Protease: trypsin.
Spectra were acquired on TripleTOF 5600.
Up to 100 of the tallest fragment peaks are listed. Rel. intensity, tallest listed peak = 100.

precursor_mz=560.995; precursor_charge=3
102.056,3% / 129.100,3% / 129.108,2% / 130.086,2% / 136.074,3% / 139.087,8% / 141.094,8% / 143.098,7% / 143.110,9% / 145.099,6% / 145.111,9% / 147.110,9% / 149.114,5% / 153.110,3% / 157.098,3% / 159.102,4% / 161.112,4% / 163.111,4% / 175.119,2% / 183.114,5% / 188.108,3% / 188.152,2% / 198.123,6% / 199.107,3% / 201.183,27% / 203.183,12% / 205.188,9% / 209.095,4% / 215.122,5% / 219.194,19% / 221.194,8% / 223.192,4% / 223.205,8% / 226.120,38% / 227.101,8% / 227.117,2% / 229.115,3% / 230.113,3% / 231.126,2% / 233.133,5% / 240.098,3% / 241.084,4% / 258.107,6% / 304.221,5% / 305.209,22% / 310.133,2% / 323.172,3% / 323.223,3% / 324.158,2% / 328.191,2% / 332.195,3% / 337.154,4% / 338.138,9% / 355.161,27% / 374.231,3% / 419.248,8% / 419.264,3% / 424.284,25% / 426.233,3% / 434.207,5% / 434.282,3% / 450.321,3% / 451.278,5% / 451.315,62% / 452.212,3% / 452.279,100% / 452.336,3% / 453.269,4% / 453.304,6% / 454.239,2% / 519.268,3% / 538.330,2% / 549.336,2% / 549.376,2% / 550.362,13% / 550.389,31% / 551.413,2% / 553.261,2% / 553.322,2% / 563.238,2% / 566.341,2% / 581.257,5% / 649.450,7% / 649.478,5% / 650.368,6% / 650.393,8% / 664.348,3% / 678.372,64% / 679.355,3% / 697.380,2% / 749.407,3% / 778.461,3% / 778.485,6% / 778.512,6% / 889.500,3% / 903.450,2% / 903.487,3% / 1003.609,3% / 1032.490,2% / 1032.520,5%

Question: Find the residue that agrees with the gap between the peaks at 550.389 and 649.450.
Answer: The two peaks differ by 99.061; this matches valine (V), residue mass 99.068.

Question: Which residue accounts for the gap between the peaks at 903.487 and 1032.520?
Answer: Peak-to-peak difference 129.033; matches glutamate (E), residue mass 129.043.

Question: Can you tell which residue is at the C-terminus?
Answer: Lysine, written K.

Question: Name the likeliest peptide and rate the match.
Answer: (+304.21)-FPEPQEVVK(+304.21)
Reliability: near certain, 99%
Lower-ranked matches: none

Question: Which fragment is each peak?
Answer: cleaved tag (305.209), internal EPQ (355.161), a1 (424.284), y1-NH3 (434.282), y1 (451.315), internal PEPQ (452.212), b1 (452.279), b2 (549.336), y2 (550.389), internal PEPQE (581.257), y3 (649.450), a3 (650.393), b3 (678.372), y4 (778.485), b5 (903.487), y6 (1003.609), b6 (1032.520)

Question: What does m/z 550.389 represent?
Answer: m/z 550.389 is y2: the last 2 residues (VK), charge 1+.